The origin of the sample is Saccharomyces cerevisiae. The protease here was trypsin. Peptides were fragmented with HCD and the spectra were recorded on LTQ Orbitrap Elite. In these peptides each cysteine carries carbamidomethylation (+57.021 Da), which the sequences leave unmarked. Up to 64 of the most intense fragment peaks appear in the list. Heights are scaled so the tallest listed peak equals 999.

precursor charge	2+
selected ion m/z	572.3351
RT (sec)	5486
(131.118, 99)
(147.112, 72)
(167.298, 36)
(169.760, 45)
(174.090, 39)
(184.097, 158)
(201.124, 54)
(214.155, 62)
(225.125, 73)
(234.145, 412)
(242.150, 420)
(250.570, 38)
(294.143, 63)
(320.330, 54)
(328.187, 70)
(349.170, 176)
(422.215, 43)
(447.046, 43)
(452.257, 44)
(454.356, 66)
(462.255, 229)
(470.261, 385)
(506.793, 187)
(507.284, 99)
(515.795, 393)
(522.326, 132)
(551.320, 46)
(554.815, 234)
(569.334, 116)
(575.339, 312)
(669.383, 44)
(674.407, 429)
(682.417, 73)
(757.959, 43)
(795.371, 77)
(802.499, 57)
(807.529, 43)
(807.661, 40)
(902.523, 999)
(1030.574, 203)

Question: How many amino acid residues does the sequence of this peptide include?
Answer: It has 9 residues.

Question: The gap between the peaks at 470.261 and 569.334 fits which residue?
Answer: Taking the difference yields 99.073, in agreement with valine (V), residue mass 99.068.

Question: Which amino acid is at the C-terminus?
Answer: Lysine (K).

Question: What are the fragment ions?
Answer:
147.112 y1 +K
234.145 y2 +S
349.170 y3 +D
462.255 y4 +L
575.339 y5 +L
674.407 y6 +V
902.523 y7 +K[+100.0160]
1030.574 y8 +Q
515.795 y8(2+)
242.150 b2 +IQ
470.261 b3 +K[+100.0160]
569.334 b4 +V
682.417 b5 +L
506.793 y8-18(2+)
507.284 y8-17(2+)
225.125 b2-17
452.257 b3-18
551.320 b4-18
214.155 a2
328.187 internal K[+100.0160]V

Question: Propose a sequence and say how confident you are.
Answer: IQK[+100.0160]VLLDSK, secure

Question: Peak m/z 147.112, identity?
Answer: m/z 147.112 = y1; the last residue (K), charge 1+.